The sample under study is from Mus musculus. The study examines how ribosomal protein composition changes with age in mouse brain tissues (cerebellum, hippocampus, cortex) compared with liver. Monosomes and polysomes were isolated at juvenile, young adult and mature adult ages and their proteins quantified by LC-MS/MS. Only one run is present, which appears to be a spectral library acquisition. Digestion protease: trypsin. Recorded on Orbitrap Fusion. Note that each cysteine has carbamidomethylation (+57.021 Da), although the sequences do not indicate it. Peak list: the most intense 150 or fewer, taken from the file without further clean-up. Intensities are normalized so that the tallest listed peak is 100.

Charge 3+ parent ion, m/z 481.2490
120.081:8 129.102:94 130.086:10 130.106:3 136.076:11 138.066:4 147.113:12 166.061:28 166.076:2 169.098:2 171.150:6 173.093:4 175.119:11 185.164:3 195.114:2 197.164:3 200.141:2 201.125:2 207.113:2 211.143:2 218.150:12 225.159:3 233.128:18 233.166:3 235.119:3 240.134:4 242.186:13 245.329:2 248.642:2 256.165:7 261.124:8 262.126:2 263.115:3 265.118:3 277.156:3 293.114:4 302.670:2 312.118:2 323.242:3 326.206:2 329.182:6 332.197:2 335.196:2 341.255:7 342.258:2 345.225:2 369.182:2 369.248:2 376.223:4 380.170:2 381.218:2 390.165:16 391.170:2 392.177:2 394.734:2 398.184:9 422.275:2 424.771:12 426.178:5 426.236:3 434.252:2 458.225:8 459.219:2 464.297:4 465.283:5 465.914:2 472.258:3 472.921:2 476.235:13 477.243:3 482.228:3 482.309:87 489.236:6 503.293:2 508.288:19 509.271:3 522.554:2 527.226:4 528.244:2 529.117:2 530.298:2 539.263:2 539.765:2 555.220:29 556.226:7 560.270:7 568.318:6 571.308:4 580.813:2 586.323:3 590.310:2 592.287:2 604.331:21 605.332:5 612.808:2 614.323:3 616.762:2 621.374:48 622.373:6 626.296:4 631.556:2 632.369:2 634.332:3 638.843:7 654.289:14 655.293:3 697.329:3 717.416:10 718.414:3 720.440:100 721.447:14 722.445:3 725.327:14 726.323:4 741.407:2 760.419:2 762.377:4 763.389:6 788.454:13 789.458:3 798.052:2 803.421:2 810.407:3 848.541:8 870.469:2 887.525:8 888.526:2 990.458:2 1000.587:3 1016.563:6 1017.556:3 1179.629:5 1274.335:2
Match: [+27.9949]-HPYEVAIKEEAK
Match confidence: 90%
Lower-ranked matches: n/a
Calculated monoisotopic mass: 1440.7249 Da
Mass error: +0.2 ppm
Explained intensity: 44%
Backbone bonds with an ion: 10 of 11
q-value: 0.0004
Order not fixed by the main ion series: none
Matched peaks:
129.10,y1-H2O
555.22,b4
166.06,b1
604.33,y5
390.17,int(PYE)
654.29,b5
725.33,b6
476.24,y4
788.45,y7
147.11,y1
218.15,y2
136.08,immonium Y
130.09,y1-NH3
717.42,y6
398.18,a3
458.23,y4-H2O
887.53,y8
638.84,y11^2+
556.23,b4 isotope
560.27,int(PYEVA)
489.24,int(PYEV)
1016.56,y9
329.18,y3-H2O
426.18,b3
1179.63,y10
605.33,y5 isotope
527.23,a4
626.30,a5
138.07,a1
726.32,b6 isotope
655.29,b5 isotope
235.12,a2
130.11,y1-H2O isotope
718.41,y6 isotope
263.12,b2
789.46,y7 isotope
477.24,y4 isotope
697.33,a6
586.32,y5-H2O
200.14,y2-H2O
201.13,y2-NH3
394.73,y7^2+
888.53,y8 isotope
391.17,int(PYE) isotope
302.67,y5^2+